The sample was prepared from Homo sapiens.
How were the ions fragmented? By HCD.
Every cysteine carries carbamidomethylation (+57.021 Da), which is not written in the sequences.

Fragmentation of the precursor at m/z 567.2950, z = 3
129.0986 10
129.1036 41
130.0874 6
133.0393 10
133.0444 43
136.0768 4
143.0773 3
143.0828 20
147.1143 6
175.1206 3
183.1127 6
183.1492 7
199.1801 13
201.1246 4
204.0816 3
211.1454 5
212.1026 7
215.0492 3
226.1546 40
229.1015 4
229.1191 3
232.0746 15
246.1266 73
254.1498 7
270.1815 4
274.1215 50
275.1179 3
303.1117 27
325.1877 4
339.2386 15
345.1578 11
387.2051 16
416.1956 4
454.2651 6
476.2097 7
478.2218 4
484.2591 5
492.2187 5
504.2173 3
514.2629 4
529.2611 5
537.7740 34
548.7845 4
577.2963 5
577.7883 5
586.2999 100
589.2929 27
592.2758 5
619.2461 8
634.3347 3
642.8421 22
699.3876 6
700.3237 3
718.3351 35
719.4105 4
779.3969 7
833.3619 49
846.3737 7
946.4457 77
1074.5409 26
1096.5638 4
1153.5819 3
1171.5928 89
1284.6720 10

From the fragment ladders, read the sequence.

With a charge of 3+, the precursor at m/z 567.2950 amounts to 1698.863 Da as a neutral molecule.

y ions in order from the C-terminus, measured from water plus a proton (19.018):
y(n) 476.2097: +457.1919 = a gap (residues unknown)
y(n) 589.2929: +113.0832 = L/I
y(n) 718.3351: +129.0422 = E
y(n) 833.3619: +115.0268 = D
y(n) 946.4457: +113.0838 = L/I
y(n) 1074.5409: +128.0952 = K
y(n) 1171.5928: +97.0519 = P
y(n) 1284.6720: +113.0792 = L/I
Gap from the last y ion to MH+: 415.20 = a gap (residues unknown)

b ladder as read from the N-terminus, with a proton (1.007) as the base:
b2 143.0828: +142.0755 = tentatively A + A
b3 303.1117: +160.0289 = C(+57.02)
b4 416.1956: +113.0839 = L/I

What the steps support is [142.0755 Da]CLLPKLDEL[457.1919 Da]; they leave the rest open. Each L may be isoleucine.

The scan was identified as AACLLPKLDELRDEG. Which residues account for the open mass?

AA accounts for the 142.0755 gap (calc. 142.074).
RDEG accounts for the 457.1919 gap (calc. 457.192).
Total: 1698.861 Da calculated, 1698.863 Da from the precursor.

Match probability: 0.99
Fragment ions:
Imm-C(cam): 133.0444
b(2)+: 143.0828
internal LP-CO: 183.1492
internal LD-CO: 201.1246
internal AC-CO: 204.0816
internal LP: 211.1454
internal PK: 226.1546
internal LD: 229.1191
internal AC: 232.0746
internal CL-CO: 246.1266
internal CL: 274.1215
a(3)+: 275.1179
b(3)+: 303.1117
internal LPK: 339.2386
internal ACL: 345.1578
internal CLL: 387.2051
b(4)+: 416.1956
internal PKLD: 454.2651
y(4)+: 476.2097
internal CLLP: 484.2591
internal DELR: 514.2629
y(9)-NH3++: 529.2611
y(9)++: 537.7740
y(10)-H2O++: 577.2963
y(10)-NH3++: 577.7883
y(10)++: 586.2999
y(5)+: 589.2929
y(11)-NH3++: 634.3347
y(11)++: 642.8421
y(12)++: 699.3876
y(6)-H2O+: 700.3237
y(6)+: 718.3351
y(13)++: 779.3969
y(7)+: 833.3619
y(8)+: 946.4457
y(9)+: 1074.5409
y(10)-H2O+: 1153.5819
y(10)+: 1171.5928
y(11)+: 1284.6720